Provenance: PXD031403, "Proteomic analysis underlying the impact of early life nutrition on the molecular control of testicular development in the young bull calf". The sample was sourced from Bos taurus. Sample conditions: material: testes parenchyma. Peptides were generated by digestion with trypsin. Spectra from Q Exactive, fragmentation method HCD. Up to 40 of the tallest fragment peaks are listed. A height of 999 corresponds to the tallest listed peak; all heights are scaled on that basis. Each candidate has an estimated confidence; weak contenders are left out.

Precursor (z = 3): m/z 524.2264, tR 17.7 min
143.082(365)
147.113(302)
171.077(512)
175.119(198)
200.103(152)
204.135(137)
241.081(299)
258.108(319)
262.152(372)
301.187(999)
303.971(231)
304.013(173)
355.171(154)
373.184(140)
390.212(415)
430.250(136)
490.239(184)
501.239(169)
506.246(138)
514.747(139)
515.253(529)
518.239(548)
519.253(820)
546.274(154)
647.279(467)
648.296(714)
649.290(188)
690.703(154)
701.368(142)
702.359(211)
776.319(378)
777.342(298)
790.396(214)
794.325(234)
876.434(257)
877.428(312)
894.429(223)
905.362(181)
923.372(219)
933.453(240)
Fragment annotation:
175.119 y1 +R
262.152 y2 +S
390.212 y3 +Q
519.253 y4 +E
648.296 y5 +E
777.342 y6 +E
373.184 b3 +ESR
794.325 b6 +YEE
923.372 b7 +E
501.239 y4-H2O
355.171 b3-H2O
518.239 b4-H2O
647.279 b5-H2O
776.319 b6-H2O
905.362 b7-H2O
258.108 int(EQ)
Top hit: ESRYEEEEEQSR
Certainty: 99%
Runners-up: nothing close
Calculated monoisotopic mass: 1569.6543 Da
Error: +1.9 ppm